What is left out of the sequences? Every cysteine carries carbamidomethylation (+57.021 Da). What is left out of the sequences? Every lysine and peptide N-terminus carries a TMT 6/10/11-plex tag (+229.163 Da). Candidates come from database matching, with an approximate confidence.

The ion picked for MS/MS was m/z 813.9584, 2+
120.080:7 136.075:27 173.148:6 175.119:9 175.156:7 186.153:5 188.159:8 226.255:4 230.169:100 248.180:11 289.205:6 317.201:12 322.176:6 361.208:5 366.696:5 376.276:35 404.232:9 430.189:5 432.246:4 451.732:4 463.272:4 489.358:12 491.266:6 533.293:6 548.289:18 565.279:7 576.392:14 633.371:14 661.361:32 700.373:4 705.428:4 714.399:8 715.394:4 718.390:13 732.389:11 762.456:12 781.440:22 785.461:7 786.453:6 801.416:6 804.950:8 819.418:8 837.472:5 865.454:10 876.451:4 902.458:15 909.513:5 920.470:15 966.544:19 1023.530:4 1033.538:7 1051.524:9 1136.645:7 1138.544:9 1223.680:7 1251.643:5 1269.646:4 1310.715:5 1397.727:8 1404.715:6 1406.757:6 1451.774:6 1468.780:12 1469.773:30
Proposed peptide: SSSGIGFGESLK
Match confidence: 0.99
Runners-up: -
Mods: only the fixed ones
Formula: C66[13C]8H121N15[15N]2O23
Intensity explained: 56%
Measured neutral mass: 1625.902 Da
Specificity: one end was not made by the enzyme
Order taken from the database: none
Labelled peaks:
ion	m/z
y1	376.276
y2	489.358
y3	576.392
y4	705.428
y5	762.456
y6	909.513
y7	966.544
y9	1136.645
y10	1223.680
y11	1310.715
b1	317.201
b2	404.232
b3	491.266
b4	548.289
b5	661.361
b6	718.390
b7	865.454
b9	1051.524
b10	1138.544
b11	1251.643
b6-H2O	700.373
a1	289.205
a3	463.272
a5	633.371
a9	1023.530
precursor-H2O²⁺	804.950
imm. F	120.080
whole tag	230.169

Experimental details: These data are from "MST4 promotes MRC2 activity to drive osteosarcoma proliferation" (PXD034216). Source species: Homo sapiens. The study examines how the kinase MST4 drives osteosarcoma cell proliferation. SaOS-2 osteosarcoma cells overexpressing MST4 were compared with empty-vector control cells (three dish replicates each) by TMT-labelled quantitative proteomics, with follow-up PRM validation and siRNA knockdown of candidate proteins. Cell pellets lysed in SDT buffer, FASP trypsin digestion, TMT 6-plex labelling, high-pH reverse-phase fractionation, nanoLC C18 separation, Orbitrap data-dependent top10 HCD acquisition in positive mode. The sample: strain: SaOS-2; material: osteosarcoma cells; tmt mix: MST4 overexpression and empty vector control, three replicates each. Peptides were generated by digestion with trypsin. Acquired on Orbitrap Fusion with HCD.